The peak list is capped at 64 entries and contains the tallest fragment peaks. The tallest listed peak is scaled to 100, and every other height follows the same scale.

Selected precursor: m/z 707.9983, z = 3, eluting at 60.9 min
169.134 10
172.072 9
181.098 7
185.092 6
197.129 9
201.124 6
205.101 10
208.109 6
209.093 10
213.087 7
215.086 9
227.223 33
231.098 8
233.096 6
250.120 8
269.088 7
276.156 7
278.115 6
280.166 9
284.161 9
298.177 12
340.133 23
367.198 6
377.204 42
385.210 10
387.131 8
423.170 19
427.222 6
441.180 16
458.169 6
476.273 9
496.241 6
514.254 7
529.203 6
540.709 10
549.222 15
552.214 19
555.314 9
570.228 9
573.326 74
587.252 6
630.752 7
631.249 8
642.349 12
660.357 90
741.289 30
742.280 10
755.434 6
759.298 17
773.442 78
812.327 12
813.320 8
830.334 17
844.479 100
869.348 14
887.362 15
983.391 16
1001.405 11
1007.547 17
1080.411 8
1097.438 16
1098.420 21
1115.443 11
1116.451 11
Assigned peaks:
- 276.156: y2
- 377.204: y3
- 476.273: y4
- 573.326: y5
- 660.357: y6
- 773.442: y7
- 844.479: y8
- 1007.547: y9
- 587.252: b5
- 759.298: b7
- 830.334: b8
- 887.362: b9
- 1001.405: b10
- 1115.443: b11
- 555.314: y5-H2O
- 642.349: y6-H2O
- 755.434: y7-H2O
- 208.109: b2-H2O
- 209.093: b2-NH3
- 340.133: b3-NH3
- 441.180: b4-NH3
- 570.228: b5-NH3
- 741.289: b7-H2O
- 742.280: b7-NH3
- 812.327: b8-H2O
- 869.348: b9-H2O
- 983.391: b10-H2O
- 1097.438: b11-H2O
- 1098.420: b11-NH3
- 169.134: PV-CO internal
- 172.072: GN internal
- 185.092: SP internal
- 197.129: PV internal
- 201.124: IS internal
- 205.101: MT-CO internal
- 213.087: TE-H2O internal
- 215.086: MT-H2O internal
- 231.098: TE internal
- 233.096: MT internal
- 250.120: NY-CO internal
- 278.115: NY internal
- 280.166: ISP-H2O internal
- 284.161: SPV internal
- 298.177: ISP internal
- 385.210: SPVT internal
- 427.222: PVTE internal
- 1116.451: b11+i
Likeliest peptide: QPMTEGDAGNNYAISPVTEK (very strong)
Chemical formula: C89H140N24O34S
Measured neutral mass: 2120.973 Da
Order not shown by the fragments: Q1-E5, G6-D7, E19-K20

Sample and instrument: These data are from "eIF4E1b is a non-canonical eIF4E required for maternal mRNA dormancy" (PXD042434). In terms of species, the sample is from Danio rerio. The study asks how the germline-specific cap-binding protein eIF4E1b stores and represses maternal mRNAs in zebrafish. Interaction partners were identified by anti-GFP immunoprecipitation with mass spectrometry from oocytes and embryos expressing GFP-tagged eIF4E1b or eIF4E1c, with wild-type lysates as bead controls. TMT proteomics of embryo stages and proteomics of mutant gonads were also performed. For digestion, trypsin was used. Fragmentation method: HCD.